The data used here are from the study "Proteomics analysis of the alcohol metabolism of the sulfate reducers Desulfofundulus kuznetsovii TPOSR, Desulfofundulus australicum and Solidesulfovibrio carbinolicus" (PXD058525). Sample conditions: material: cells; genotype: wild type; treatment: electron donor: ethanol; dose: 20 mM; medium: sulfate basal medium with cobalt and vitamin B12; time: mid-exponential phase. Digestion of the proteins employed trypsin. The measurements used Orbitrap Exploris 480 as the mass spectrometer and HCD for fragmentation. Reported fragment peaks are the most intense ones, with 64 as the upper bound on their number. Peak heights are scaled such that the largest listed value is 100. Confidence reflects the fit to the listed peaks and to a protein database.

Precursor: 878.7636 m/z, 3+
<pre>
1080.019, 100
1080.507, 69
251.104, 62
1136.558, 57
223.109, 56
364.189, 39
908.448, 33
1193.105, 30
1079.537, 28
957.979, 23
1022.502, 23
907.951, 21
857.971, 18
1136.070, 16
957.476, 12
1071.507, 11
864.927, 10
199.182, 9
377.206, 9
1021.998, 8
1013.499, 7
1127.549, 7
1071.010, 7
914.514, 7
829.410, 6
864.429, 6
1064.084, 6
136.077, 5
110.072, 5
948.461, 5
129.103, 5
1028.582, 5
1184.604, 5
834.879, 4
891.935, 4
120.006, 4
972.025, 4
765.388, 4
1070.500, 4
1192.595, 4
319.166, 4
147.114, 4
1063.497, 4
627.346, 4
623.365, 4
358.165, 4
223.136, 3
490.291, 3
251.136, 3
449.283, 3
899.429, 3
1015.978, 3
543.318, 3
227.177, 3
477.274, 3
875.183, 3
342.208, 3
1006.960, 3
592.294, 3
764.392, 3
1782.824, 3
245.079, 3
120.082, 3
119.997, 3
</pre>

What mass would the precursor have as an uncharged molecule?
2633.269 Da; that is (m/z − 1.00728) times 3.

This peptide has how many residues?
22 residues.

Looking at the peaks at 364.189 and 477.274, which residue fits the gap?
The separation is 113.085, consistent with leucine or isoleucine (L/I) at residue mass 113.084.

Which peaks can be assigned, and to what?
147.11 = y1 | 377.21 = y3 | 490.29 = y4 | 627.35 = y5 | 764.39 = y12^2 | 864.43 = y14^2 | 907.95 = y15^2 | 957.48 = y16^2 | 1022.00 = y17^2 | 1136.07 = y19^2 | 1192.60 = y20^2 | 251.10 = b2 | 364.19 = b3 | 477.27 = b4 | 592.29 = b5 | 129.10 = y1-H2O | 899.43 = y15-NH3^2 | 948.46 = y16-H2O^2 | 1013.50 = y17-NH3^2 | 1070.50 = y18-H2O^2 | 1071.01 = y18-NH3^2 | 1127.55 = y19-NH3^2 | 223.11 = a2 | 358.17 = int(IDE) | 110.07 = imm(H) | 136.08 = imm(Y) | 864.93 = y14^2 isotope | 908.45 = y15^2 isotope | 957.98 = y16^2 isotope | 1071.51 = y18-NH3^2 isotope

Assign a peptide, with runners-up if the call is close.
SYLIDEVSAENMERIEQHLTEK
Confidence in the match: 0.99
Could also be: n/a

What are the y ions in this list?
y1, y3, y4, y5, y12, y14, y15, y16, y17, y19 and y20.

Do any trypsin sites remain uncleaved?
1: after R14.

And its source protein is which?
Uncharacterized protein (C3Y92_13370, A0A4P6HS40, Solidesulfovibrio carbinolicus), residues 3 to 24.